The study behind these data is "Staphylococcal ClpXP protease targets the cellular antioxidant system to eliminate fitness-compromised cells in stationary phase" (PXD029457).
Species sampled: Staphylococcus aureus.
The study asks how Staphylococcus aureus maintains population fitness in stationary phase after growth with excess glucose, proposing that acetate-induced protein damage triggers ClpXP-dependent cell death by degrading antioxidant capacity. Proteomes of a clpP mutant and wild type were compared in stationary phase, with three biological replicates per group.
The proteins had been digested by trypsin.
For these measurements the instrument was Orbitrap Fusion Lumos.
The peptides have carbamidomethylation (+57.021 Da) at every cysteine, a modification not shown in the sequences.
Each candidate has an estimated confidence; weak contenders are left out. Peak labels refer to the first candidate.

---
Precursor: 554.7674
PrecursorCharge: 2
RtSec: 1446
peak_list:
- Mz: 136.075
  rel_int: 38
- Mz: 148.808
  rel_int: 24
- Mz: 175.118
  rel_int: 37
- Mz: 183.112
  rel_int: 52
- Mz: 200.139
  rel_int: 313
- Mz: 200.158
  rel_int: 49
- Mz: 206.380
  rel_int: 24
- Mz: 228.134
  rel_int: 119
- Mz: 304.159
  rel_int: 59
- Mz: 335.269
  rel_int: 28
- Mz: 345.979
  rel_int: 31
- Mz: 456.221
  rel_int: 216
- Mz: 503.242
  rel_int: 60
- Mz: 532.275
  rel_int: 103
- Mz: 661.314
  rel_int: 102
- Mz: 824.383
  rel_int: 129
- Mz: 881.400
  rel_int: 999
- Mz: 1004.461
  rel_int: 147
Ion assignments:
175.118,y1+
304.159,y2+
532.275,y4+
661.314,y5+
824.383,y6+
881.400,y7+
228.134,b2+
200.139,a2+
136.075,imm Y
Proposed peptide: NLGYEVEER, probability 99%
Mass error: +0.5 ppm; Share of listed intensity explained: 75%; Backbone bonds with an ion: 6 of 8; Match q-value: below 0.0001; Order taken from the database: N1-L2, V6-E7